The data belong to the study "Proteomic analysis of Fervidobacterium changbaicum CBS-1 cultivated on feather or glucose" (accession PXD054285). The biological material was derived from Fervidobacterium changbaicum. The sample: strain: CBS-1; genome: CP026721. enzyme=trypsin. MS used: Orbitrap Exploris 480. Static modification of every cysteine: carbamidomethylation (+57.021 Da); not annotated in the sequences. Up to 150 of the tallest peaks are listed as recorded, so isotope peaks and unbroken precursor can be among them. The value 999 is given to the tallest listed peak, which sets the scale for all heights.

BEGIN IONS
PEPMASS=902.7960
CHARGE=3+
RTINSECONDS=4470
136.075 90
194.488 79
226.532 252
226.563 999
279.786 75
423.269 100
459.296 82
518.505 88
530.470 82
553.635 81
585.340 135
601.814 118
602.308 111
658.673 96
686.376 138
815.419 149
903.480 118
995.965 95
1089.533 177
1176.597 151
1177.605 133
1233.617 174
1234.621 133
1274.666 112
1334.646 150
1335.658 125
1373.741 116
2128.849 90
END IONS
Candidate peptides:
* NAEGLREGVYLAVTGPTYETPAEIR (0.90)
Molecular formula: C119H188N32O40; Calculated mass: 2705.3661 Da; Precursor error: +0.0 ppm; Matched intensity: 39%; Bonds covered: 8 of 24
Labelled peaks:
136.08,immonium Y
585.34,y5
601.81,b11++
686.38,y6
815.42,y7
1089.53,b10
1176.60,y10
1177.61,y10 iso1
1233.62,y11
1234.62,y11 iso1
1334.65,y12
1335.66,y12 iso1